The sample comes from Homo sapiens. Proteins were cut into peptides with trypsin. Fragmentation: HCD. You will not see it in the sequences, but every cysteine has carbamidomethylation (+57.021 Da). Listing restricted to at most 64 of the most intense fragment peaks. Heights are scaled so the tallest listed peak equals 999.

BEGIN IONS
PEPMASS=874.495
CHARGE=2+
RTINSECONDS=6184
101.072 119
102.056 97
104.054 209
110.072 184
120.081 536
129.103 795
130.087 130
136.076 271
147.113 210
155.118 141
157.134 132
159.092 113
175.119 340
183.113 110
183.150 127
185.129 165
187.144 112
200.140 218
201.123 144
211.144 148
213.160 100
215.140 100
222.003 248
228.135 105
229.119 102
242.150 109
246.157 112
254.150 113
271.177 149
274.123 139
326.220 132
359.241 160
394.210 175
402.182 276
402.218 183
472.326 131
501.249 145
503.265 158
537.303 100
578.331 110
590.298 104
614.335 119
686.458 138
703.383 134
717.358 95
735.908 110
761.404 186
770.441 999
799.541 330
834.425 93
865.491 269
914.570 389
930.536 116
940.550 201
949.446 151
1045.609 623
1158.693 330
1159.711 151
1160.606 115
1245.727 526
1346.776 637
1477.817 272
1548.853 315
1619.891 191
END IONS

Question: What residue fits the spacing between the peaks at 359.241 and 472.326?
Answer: It works out to 113.085, which fits leucine or isoleucine (L/I) (residue mass 113.084).

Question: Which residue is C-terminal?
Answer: R, that is, arginine.

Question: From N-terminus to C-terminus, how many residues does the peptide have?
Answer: Length: 16 residues.

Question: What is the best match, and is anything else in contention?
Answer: KAAMTSLMDLTLLLAR
Confidence: 99%

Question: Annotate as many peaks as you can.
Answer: y1 at 175.119, y2 at 246.157, y3 at 359.241, y4 at 472.326, y6 at 686.458, y7 at 799.541, y8 at 914.570, y9 at 1045.609, y10 at 1158.693, y11 at 1245.727, y12 at 1346.776, y13 at 1477.817, y14 at 1548.853, y15 at 1619.891, b2 at 200.140, b3 at 271.177, b4 at 402.218, b5 at 503.265, b6 at 590.298, b7 at 703.383, b8 at 834.425, b9 at 949.446, b2-NH3 at 183.113, b3-NH3 at 254.150, precursor-H2O 2+ at 865.491, LA-CO internal at 157.134, LA internal at 185.129, LT-CO internal at 187.144, SL internal at 201.123, LT internal at 215.140, DL internal at 229.119, AAM internal at 274.123, imm M at 104.054

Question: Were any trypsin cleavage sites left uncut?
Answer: 1 in total, after K1.

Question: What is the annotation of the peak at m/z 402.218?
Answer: The signal at m/z 402.218 corresponds to b4, namely the first 4 residues (KAAM), charge 1+.